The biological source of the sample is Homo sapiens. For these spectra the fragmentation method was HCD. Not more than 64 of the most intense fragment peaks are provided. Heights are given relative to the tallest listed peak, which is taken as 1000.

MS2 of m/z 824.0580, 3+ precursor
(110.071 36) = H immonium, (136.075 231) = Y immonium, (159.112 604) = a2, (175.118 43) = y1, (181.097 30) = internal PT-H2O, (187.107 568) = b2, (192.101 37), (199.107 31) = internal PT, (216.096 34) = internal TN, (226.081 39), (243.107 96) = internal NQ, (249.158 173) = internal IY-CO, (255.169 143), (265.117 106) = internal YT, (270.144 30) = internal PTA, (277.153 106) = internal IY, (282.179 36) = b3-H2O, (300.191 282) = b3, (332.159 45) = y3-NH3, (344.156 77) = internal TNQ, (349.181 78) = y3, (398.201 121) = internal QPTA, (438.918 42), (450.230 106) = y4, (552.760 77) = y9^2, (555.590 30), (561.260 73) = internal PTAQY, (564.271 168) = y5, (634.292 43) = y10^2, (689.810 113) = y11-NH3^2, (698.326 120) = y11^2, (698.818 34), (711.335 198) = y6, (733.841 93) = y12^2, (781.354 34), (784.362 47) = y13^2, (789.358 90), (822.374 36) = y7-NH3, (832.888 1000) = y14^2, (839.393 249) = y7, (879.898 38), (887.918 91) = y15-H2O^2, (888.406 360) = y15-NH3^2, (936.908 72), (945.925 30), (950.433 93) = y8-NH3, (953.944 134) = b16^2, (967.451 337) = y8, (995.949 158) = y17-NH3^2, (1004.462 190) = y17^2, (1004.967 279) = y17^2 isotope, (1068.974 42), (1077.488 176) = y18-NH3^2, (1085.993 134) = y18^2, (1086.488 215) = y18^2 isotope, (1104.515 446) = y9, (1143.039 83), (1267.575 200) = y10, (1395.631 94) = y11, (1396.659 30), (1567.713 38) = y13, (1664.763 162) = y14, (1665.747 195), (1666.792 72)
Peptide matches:
#1 SVIYTNQPTAQYHQQFNTSSR: secure, 99%
Modified residues: none; Elemental formula: C107H160N32O36; Error: -6.1 ppm; Share of listed intensity explained: 89%; Backbone bonds with an ion: 16 of 20; Source protein: RIB43A-like with coiled-coils protein 1 (RIBC1, Q8N443); Location: 359-379; Taxon: Homo sapiens